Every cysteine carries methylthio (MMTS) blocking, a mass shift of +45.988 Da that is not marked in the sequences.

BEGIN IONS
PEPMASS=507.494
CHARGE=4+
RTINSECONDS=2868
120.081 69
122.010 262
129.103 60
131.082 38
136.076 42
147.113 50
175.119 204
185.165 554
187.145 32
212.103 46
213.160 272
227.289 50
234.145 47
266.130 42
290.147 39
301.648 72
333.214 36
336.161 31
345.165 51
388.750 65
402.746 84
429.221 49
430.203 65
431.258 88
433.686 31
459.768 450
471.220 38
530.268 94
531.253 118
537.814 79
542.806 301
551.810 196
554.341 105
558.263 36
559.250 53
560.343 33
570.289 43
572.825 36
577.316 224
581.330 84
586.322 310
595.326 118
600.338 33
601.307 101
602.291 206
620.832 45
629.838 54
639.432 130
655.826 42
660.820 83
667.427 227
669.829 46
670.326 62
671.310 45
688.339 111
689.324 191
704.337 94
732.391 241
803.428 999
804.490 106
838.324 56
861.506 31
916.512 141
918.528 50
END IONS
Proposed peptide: RVLGQLHGGPSSCSATGTN(-17.03)R, 70%
Observed mass: 2025.947 Da
Fragment annotation: 120.081 is b2-17(2+), 175.119 is y1, 185.165 is internal VL-28, 212.103 is internal GGP, 213.160 is internal VL, 266.130 is y5(2+), 301.648 is y6(2+), 336.161 is y7-18(2+), 345.165 is y7(2+), 402.746 is b7(2+), 430.203 is y4, 431.258 is b8(2+), 459.768 is b9(2+), 531.253 is y5, 542.806 is b11-18(2+), 551.810 is b11(2+), 554.341 is b5, 586.322 is b12-18(2+), 595.326 is b12(2+), 602.291 is y6, 639.432 is a6, 660.820 is b13-18(2+), 667.427 is b6, 669.829 is b13(2+), 670.326 is b13(2+) M+1, 671.310 is y7-18, 689.324 is y7, 704.337 is b14-18(2+), 804.490 is b7, 838.324 is y8, 861.506 is b8, 918.528 is b9

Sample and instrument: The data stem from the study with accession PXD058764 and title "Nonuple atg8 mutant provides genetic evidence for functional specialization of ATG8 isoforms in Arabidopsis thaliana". Derived from Arabidopsis thaliana. Enzyme: trypsin. Instrument: Orbitrap Exploris 480; fragmentation: HCD.